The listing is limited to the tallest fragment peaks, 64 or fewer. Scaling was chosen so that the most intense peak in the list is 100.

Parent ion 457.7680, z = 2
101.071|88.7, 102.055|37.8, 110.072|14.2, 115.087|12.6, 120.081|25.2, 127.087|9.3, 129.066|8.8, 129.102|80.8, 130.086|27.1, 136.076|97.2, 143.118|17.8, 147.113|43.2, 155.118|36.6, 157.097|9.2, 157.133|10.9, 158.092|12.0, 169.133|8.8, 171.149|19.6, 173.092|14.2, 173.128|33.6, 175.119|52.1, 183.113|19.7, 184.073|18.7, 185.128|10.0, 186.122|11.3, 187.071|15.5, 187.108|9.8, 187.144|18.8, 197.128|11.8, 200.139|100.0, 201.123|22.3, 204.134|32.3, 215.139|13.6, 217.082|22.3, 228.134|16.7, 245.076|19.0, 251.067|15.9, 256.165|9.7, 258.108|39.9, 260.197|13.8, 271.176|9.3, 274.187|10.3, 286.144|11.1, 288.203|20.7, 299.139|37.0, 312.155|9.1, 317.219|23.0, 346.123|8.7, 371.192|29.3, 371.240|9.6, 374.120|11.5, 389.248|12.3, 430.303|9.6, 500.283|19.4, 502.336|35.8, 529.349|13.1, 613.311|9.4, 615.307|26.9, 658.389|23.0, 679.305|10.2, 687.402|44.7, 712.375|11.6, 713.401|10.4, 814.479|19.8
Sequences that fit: {"(+57.02)-AVDAALLGK": 0.80, "anything else": 0.20}
Measured neutral mass: 913.521 Da
Fragment assignments: 147.113 y(1) | 204.134 y(2) | 317.219 y(3) | 430.303 y(4) | 687.402 y(7) | 129.066 b(1) | 228.134 b(2) | 129.102 y(1)-H2O | 130.086 y(1)-NH3 | 186.122 y(2)-H2O | 187.108 y(2)-NH3 | 101.071 a(1) | 200.139 a(2) | 256.165 int AAL | 258.108 int DAA | 371.192 int DAAL

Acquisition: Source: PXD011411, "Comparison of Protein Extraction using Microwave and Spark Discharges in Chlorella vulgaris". Material from Chlorella vulgaris was analysed. Pellets bead-homogenised in TRIS/NaCl/TCEP buffer with CHAPS rinse; acetone precipitation, TCEP reduction, iodoacetamide alkylation, trypsin digestion, C18 stage-tip desalting; nano-LC reversed-phase C18 245 min gradient on Q Exactive, DDA Top10 HCD, label-free. The sample: material: whole cells; treatment: spark discharge; extract: pellet; time: directly processed. Protease: trypsin. MS/MS on Q Exactive, fragmentation by HCD.